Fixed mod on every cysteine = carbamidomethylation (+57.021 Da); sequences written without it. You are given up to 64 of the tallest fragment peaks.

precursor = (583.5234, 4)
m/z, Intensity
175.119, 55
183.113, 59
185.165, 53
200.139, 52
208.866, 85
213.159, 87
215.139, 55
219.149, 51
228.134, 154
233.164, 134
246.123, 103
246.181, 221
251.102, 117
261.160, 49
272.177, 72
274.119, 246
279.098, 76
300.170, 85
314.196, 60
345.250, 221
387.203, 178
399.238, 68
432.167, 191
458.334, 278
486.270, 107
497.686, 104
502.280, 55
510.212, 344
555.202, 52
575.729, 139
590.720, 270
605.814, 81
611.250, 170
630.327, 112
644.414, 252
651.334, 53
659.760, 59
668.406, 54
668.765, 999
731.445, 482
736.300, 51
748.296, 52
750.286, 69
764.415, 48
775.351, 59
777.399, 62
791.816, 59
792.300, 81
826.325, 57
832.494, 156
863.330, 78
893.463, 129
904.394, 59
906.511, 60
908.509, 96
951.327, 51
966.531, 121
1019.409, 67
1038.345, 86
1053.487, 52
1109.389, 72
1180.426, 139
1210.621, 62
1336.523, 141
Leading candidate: GVAASHDHEDMADYTSWIVVK - confident
Formula: C102H151N27O34S
Monoisotopic mass: 2330.0637 Da
Precursor mass error: +0.3 ppm
Intensity explained: 65%
Bond coverage: 13 of 20
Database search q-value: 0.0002
Labelled peaks: {"668.77": "b13++", "731.45": "y6", "510.21": "b10++", "458.33": "y4", "644.41": "y5", "274.12": "int. SW", "246.18": "y2", "345.25": "y3", "387.20": "int. SWI", "611.25": "b12++", "832.49": "y7", "228.13": "b3", "1336.52": "b13", "575.73": "b11++", "251.10": "int. DY-CO", "486.27": "int. SWIV", "246.12": "int. SW-CO", "213.16": "int. IV", "300.17": "int. WI", "279.10": "int. DY", "272.18": "int. WI-CO", "399.24": "int. WIV", "1019.41": "b10", "314.20": "y5-NH3++", "791.82": "b15-H2O++", "775.35": "b8", "904.39": "b9", "659.76": "b13-H2O++", "185.17": "int. IV-CO", "200.14": "a3"}

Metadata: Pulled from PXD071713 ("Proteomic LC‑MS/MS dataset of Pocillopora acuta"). Sample from Pocillopora acuta. Recorded for this sample: material: whole larvae (pool of 10); time: stage 4 settler. Digestion protease: trypsin. Mass spectrometer: Q Exactive HF. Fragmentation method: HCD.